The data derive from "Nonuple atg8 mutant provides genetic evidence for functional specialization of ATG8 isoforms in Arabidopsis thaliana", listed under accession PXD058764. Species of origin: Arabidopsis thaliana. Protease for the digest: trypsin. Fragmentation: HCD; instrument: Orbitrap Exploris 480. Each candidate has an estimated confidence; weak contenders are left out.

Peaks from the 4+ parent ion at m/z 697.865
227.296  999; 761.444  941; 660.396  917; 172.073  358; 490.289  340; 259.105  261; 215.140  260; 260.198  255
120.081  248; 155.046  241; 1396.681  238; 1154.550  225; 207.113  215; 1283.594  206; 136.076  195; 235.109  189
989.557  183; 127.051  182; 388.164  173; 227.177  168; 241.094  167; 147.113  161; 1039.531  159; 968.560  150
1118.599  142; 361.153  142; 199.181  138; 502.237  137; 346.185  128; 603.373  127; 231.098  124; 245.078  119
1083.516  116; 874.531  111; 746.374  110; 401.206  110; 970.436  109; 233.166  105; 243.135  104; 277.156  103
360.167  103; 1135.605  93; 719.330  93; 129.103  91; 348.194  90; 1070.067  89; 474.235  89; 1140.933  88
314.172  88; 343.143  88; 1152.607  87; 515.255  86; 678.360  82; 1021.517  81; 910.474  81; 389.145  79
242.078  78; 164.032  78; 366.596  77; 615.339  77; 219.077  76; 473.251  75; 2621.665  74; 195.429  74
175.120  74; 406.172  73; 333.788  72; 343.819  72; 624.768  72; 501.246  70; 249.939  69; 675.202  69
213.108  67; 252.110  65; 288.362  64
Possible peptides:
#1 GNSFILEAINHPTYLEDLTGLTELK (0.99)
Modified residues: none; Formula: C126H198N30O41; Monoisotopic mass: 2787.4331 Da; Matched intensity: 60%; Backbone bonds with an ion: 13 of 24; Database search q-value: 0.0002; Order taken from the database: G1-N2, L6-L15, T22-E23
Peak labels: 120.081 = Imm-F, 129.103 = y1-H2O, 136.076 = Imm-Y, 147.113 = y1, 155.046 = b2-NH3, 172.073 = b2, 199.181 = int. IL-CO, 207.113 = int. SF-CO, 215.140 = int. LT, 227.177 = int. IL, 231.098 = int. TE, 235.109 = int. SF, 241.094 = b3-H2O, 242.078 = b3-NH3, 243.135 = int. LE, 245.078 = int. ED, 252.110 = int. NH, 259.105 = b3, 260.198 = y2, 277.156 = int. YL, 314.172 = int. LEA, 348.194 = int. SFI, 388.164 = b4-H2O, 389.145 = b4-NH3, 401.206 = int. GLTE, 406.172 = b4, 490.289 = y4, 501.246 = b5-H2O, 502.237 = b5-NH3, 603.373 = y5, 660.396 = y6, 719.330 = int. PTYLED, 761.444 = y7, 874.531 = y8, 989.557 = y9, 1118.599 = y10, 1135.605 = y20++